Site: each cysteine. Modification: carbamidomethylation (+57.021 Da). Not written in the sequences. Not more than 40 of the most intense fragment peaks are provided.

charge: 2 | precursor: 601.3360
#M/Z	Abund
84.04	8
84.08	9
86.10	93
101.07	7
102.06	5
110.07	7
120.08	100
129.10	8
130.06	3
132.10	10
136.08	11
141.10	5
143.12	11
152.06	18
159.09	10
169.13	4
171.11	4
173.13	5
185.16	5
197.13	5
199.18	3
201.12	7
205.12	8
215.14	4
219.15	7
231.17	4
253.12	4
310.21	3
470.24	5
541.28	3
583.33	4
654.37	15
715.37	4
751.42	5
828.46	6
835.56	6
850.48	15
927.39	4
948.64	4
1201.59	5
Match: APLVCLPVFVS
Estimated confidence: likely
Observed mass: 1200.657 Da
Annotated peaks: 205.12 is y2 +VS, 541.28 is b5, 654.37 is b6 +L, 751.42 is b7 +P, 850.48 is b8 +V, 141.10 is a2, 169.13 is internal PV-CO, 197.13 is internal PV, 310.21 is internal PLV, 470.24 is internal PLVC, 583.33 is internal PLVCL, 86.10 is Imm-L/I, 120.08 is Imm-F

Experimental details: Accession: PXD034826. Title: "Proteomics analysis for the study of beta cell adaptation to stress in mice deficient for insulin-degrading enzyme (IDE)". The material is from Mus musculus. Recorded for this sample: strain: NOD; material: pancreatic islets. Digestion: trypsin. The mass spectrometer used for acquisition was timsTOF. Note that fragments of known charge are reported as if singly charged.